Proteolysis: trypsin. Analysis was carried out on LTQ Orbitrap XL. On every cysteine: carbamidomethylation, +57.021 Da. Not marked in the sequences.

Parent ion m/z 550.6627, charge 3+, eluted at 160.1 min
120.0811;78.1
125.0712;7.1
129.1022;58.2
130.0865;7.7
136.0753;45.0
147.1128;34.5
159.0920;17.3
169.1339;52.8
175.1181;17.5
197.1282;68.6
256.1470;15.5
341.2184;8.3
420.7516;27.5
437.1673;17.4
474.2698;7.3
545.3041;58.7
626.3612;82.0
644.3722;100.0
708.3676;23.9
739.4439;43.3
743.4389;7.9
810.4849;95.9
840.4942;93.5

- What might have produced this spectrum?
  1. IRQLDIAPVVAEAVR, almost certain

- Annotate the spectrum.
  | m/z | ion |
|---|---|
| 644.3722 | y6 |
| 810.4849 | b7 |
| 840.4942 | y8 |
| 626.3612 | b5 |
| 197.1282 | int PV |
| 545.3041 | y5 |
| 169.1339 | int PV-CO |
| 739.4439 | b6 |
| 420.7516 | y8++ |
| 175.1181 | y1 |
| 743.4389 | y7 |
| 474.2698 | y4 |

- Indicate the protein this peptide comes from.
  Ribose-phosphate pyrophosphokinase (prs, Q88PX6), residues 286 to 300.

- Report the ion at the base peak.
  m/z 644.3722 is y6: the last 6 residues (VAEAVR), charge 1+.